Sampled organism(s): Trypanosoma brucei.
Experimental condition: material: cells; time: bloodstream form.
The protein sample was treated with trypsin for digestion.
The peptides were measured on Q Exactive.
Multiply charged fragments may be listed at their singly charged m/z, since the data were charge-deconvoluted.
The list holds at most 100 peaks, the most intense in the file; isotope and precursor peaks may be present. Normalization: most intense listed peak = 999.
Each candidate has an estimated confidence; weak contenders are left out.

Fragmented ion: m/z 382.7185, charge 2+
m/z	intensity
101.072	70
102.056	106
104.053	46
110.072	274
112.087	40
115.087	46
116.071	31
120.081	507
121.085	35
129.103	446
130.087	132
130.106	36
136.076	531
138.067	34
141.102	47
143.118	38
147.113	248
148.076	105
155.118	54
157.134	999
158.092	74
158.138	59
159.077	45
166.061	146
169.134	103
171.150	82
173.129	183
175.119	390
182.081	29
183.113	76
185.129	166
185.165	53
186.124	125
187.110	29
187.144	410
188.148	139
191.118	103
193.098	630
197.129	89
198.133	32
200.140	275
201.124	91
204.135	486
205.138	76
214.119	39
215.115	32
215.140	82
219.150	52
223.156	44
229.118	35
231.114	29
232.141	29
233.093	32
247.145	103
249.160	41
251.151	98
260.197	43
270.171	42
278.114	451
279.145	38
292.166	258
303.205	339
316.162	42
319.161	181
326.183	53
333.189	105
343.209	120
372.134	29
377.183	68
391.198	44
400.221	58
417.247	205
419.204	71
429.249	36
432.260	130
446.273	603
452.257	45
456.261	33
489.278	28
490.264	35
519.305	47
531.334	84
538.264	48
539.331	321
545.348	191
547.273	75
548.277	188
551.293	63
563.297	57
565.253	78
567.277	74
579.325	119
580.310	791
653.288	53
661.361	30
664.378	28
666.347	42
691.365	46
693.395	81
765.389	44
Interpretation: ALYNVGK (prob. 99%)
Mods: none | Formula: C35H57N9O10 | Calculated mass: 763.4228 Da | Explained intensity: 36% | Cleavages seen: 6 of 6 | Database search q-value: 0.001 | Species: Trypanosoma brucei | Observed mass: 763.422 Da | Order not fixed by the main ion series: none
Interpreted peaks:
ion	m/z
y1-H2O	129.103
y1-NH3	130.087
y1-H2O isotope	130.106
immonium Y	136.076
y1	147.113
a2	157.134
a2 isotope	158.138
b2	185.129
y2-H2O	186.124
y2-NH3	187.110
y2	204.135
y2 isotope	205.138
y3	303.205
internal YNV	377.183
internal LYN	391.198
y4-NH3	400.221
y4	417.247
internal LYNV	490.264
y5	580.310
y6	693.395